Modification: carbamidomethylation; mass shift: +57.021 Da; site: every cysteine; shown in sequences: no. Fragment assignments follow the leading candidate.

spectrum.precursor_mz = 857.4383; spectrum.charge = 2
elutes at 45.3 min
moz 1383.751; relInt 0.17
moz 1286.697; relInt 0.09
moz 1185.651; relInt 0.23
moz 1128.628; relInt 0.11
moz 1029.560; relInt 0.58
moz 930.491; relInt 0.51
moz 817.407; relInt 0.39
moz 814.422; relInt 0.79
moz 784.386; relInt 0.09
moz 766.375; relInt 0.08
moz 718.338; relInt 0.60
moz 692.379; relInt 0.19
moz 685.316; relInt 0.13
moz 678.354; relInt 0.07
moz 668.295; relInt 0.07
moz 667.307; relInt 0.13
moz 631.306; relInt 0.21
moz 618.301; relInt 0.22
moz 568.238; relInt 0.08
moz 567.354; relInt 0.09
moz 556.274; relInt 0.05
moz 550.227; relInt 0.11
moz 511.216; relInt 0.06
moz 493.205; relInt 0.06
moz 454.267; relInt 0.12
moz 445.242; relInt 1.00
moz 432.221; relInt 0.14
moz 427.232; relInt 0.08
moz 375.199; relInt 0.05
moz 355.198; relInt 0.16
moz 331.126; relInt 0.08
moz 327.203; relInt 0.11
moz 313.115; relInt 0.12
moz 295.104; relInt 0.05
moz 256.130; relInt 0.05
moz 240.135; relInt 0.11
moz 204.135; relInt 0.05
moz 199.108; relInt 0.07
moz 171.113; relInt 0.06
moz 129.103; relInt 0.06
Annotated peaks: 129.10: y1-H2O | 171.11: int. PT-CO | 199.11: int. PT | 204.14: y2 | 256.13: int. PTG | 313.12: b3-H2O | 331.13: b3 | 355.20: int. PTGV | 427.23: y5-H2O | 445.24: y5 | 454.27: int. PTGVV | 511.22: b5-H2O | 556.27: y6-H2O | 567.35: int. PTGVVL | 568.24: b6-H2O | 631.31: y7 | 667.31: b7-H2O | 668.30: b7-NH3 | 685.32: b7 | 692.38: y15++ | 718.34: y8 | 766.38: b8-H2O | 784.39: b8 | 817.41: y9 | 930.49: y10 | 1029.56: y11 | 1128.63: y12 | 1185.65: y13 | 1286.70: y14 | 1383.75: y15
Peptide call: ESNPTGVVLVSGEPGSGK 0.99
Modified residues: none
Formula: C72H120N20O28
Theoretical neutral mass: 1712.8581 Da
Share of listed intensity explained: 77%
Measured neutral mass: 1712.862 Da
Order not fixed by the main ion series: E1-N3, G12-E13, P14-S16, G17-K18

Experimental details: Sample origin: Homo sapiens. Sample details: material: bladder tissue; method: LC-MS/MS, Q Exactive HF. Ion dissociation was performed by HCD.